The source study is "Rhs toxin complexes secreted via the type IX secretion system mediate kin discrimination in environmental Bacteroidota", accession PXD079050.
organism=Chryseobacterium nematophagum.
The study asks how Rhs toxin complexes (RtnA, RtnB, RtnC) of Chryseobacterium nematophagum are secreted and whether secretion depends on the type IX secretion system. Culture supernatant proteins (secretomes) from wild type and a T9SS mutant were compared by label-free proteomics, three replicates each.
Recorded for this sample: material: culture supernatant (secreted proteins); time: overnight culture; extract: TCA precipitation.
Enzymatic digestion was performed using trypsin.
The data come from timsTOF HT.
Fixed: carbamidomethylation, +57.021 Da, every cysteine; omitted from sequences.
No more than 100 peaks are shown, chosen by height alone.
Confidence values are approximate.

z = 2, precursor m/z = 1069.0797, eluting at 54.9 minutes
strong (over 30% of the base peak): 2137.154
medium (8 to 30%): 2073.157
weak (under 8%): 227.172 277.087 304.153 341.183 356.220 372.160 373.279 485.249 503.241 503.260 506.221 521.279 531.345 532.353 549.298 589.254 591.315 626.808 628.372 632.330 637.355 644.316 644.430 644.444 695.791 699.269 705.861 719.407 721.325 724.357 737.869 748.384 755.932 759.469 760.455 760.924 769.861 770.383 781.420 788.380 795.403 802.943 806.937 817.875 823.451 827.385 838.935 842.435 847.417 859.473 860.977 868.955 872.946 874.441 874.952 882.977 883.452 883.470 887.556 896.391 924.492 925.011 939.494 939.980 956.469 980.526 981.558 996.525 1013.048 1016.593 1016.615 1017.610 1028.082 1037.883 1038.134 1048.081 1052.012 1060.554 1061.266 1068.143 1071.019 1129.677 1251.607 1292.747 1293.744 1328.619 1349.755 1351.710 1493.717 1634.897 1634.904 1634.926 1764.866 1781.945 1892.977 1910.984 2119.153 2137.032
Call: IIEM[Oxidation]PTSGYIEKDLSAILK
Confidence in the match: fairly confident
Modifications: oxidation on M4
Theoretical neutral mass: 2136.1388 Da
Share of listed intensity explained: 68%
Bonds covered: 14 of 18
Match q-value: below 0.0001
Measured neutral mass: 2136.145 Da
Annotated peaks: 2137.154 precursor; 1781.945 y16; 1910.984 y17; 1634.897 y15; 1892.977 y17-H2O; 503.260 b4; 356.220 b3; 788.380 b7; 1764.866 b16; 1016.593 y9; 887.556 y8; 847.417 b15 2+; 874.441 b16-NH3 2+; 1129.677 y10; 1292.747 y11; 1349.755 y12; 770.383 b7-H2O; 1293.744 y11 13C; 759.469 y7; 1060.554 precursor-NH3 2+; 373.279 y3; 795.403 b14-NH3 2+; 939.494 b17 2+; 1493.717 b13; 637.355 b6-CH4SO; 760.924 y14-NH3 2+; 827.385 b8-H2O; 227.172 b2; 485.249 b4-H2O; 531.345 y5; 644.430 y6